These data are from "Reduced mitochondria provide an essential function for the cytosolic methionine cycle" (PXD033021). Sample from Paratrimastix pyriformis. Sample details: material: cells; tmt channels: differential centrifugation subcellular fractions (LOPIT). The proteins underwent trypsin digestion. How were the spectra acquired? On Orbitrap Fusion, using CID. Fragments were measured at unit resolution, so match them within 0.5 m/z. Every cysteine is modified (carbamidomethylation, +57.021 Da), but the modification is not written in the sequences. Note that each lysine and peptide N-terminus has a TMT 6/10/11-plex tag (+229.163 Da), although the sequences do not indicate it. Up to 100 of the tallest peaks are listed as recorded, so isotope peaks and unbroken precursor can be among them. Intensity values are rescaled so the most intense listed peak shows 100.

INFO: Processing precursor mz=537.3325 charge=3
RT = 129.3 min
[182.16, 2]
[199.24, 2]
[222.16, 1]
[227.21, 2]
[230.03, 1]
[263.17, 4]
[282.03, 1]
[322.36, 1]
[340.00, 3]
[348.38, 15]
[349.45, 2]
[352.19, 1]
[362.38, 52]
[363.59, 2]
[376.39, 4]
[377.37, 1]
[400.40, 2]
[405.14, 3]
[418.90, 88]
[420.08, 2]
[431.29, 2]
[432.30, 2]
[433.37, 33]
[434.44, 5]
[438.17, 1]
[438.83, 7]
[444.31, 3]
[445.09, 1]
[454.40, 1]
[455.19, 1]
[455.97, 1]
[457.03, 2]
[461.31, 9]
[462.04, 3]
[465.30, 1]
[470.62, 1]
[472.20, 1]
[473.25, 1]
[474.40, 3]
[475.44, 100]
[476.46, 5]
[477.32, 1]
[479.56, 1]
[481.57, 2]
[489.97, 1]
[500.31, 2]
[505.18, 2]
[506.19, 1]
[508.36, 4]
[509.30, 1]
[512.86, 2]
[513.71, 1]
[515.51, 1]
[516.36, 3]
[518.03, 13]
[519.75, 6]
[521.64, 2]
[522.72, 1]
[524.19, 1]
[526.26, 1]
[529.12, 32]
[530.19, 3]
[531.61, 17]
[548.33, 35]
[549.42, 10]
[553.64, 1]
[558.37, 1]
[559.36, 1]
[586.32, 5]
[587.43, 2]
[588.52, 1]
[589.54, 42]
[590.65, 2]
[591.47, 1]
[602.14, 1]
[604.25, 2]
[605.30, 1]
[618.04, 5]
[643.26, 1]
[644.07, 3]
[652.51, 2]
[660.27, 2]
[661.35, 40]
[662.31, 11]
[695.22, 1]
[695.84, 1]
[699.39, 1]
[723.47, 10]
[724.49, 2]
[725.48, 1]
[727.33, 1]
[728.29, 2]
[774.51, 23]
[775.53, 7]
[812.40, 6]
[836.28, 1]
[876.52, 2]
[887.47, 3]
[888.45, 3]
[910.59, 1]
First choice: GLWHLLLDGK, 99%
Molecular formula: C71[13C]8H126N16[15N]2O17
Mass error: -0.0 ppm
Share of listed intensity explained: 68%
Backbone bonds with an ion: 8 of 9
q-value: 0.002
Protein match: Defective in cullin neddylation protein (PAPYR_8593, A0ABQ8UFR0)
Residues: 176-185
Residues the ladder does not order: G1-L2
Fragment annotation: 362.38 is b4++, 376.39 is y1+, 377.37 is y1+ isotope, 400.40 is b2+, 418.90 is b5++, 433.37 is y2+, 434.44 is y2+ isotope, 444.31 is y6++, 475.44 is b6++, 548.33 is y3+, 549.42 is y3+ isotope, 586.32 is b3+, 587.43 is b3+ isotope, 589.54 is b8++, 618.04 is b9++, 661.35 is y4+, 662.31 is y4+ isotope, 723.47 is b4+, 724.49 is b4+ isotope, 774.51 is y5+, 775.53 is y5+ isotope, 887.47 is y6+